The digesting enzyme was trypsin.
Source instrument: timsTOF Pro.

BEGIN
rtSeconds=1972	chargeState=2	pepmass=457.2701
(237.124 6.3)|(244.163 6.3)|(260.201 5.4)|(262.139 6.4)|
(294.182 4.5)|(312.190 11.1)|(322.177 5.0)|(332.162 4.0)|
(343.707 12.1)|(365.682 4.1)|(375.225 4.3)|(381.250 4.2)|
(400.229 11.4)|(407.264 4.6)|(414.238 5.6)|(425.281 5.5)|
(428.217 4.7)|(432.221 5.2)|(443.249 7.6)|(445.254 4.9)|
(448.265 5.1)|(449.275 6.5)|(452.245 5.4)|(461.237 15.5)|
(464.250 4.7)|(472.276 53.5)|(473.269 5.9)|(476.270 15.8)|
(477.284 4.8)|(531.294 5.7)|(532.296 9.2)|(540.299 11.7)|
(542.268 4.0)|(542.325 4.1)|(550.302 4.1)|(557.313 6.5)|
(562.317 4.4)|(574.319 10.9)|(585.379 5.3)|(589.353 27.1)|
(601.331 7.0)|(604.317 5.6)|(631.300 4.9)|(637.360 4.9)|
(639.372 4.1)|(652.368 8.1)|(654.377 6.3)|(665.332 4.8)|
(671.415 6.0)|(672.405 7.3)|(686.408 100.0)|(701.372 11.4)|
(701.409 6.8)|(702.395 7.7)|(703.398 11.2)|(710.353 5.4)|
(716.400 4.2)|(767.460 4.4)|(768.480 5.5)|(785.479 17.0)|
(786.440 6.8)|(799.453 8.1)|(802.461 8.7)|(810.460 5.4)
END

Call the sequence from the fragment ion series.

Precursor record: m/z 457.2701 | charge 2+ | neutral mass 912.526 Da.

y ions, from the C-terminus, starting at water plus a proton (19.018):
y2 262.139: +243.121 = a gap, perhaps D + K, or R + S
y3 375.225: +113.086 = L/I
y4 476.270: +101.045 = T
y5 589.353: +113.083 = L/I
y6 686.408: +97.055 = P
y7 785.479: +99.071 = V
From the final y ion to the whole peptide (MH+): 128.05 = Q

Sequence with mass gaps: QVPLTL[gap 243.121]. Each L may be isoleucine.

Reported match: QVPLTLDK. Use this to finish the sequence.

DK accounts for the 243.121 gap (calc. 243.122).
Total: 912.528 Da calculated, 912.526 Da from the precursor.

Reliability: 99%
Peak annotations:
  262.14 y2+
  294.18 internal PLT-H2O
  312.19 internal PLT
  343.71 y6++
  375.23 y3+
  443.25 internal LTLD
  448.27 p-H2O++
  476.27 y4+
  540.30 internal PLTLD
  589.35 y5+
  686.41 y6+
  767.46 y7-H2O+
  785.48 y7+